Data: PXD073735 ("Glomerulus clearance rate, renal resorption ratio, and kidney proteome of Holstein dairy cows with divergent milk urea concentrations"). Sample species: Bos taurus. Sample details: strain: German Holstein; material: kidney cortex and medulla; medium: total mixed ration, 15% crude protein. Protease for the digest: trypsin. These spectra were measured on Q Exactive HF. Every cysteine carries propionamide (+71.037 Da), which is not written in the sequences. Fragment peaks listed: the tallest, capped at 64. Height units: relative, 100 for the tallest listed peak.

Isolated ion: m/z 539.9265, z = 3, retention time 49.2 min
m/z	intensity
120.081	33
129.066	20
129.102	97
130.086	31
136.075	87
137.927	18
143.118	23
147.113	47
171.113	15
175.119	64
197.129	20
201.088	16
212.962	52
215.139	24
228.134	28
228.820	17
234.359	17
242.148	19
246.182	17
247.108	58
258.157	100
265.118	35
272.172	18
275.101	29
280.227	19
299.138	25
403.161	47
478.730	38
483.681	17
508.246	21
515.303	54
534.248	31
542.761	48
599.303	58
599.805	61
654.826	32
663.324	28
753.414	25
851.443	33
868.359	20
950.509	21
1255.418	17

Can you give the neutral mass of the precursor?
Result 1616.758 Da; calc: (m/z − 1.00728) × 3.

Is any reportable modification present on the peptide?
No modification to report.

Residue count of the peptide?
12 residues.

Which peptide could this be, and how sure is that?
EYQLQYYDPSRR
ID confidence: 99%

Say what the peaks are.
- immonium Y, 136.08
- y1, 175.12
- internal-QL, 242.15
- y4²⁺, 258.16
- a2, 265.12
- b2-H2O, 275.10
- b3-H2O, 403.16
- y7²⁺, 478.73
- y4, 515.30
- b4, 534.25
- y8²⁺, 542.76
- y9²⁺, 599.30
- y9²⁺ 13C, 599.81
- y10-NH3²⁺, 654.83
- y10²⁺, 663.32